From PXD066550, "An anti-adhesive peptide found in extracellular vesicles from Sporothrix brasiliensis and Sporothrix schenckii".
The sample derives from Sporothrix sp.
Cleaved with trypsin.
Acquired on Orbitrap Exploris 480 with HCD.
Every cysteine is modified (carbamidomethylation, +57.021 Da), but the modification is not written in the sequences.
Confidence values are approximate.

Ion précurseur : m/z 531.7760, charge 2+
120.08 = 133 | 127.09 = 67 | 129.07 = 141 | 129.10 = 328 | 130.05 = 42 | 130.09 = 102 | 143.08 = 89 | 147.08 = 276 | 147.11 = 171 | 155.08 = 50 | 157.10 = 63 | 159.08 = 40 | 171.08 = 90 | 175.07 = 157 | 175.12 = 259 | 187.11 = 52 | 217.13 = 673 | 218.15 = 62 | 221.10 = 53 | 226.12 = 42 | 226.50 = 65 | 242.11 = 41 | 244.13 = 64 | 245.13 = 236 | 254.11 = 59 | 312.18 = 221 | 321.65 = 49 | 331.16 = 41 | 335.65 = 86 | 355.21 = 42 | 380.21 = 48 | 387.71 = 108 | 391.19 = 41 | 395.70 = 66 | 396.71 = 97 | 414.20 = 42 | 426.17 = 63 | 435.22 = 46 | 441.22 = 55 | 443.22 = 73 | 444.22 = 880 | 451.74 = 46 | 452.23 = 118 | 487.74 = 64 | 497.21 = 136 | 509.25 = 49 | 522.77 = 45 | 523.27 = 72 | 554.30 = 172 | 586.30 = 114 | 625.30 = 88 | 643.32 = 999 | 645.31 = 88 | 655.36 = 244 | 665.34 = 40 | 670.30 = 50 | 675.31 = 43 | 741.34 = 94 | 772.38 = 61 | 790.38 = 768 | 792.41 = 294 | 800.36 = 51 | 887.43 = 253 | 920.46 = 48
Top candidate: AAQHTLEHR
Estimated probability: 99%
Modifications: none
Precursor mass error: +0.8 ppm
Share of listed intensity explained: 22%
Cleavages seen: 7 of 8
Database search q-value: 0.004
Assignments: 143.08 (b2), 175.12 (y1), 254.11 (b3-NH3), 312.18 (y2), 387.71 (y6-H2O 2+), 396.71 (y6 2+), 441.22 (y3), 451.74 (y7-H2O 2+), 452.23 (y7-NH3 2+), 487.74 (y8-NH3 2+), 509.25 (b5), 522.77 (p-H2O 2+), 523.27 (p-NH3 2+), 554.30 (y4), 655.36 (y5), 792.41 (y6), 920.46 (y7)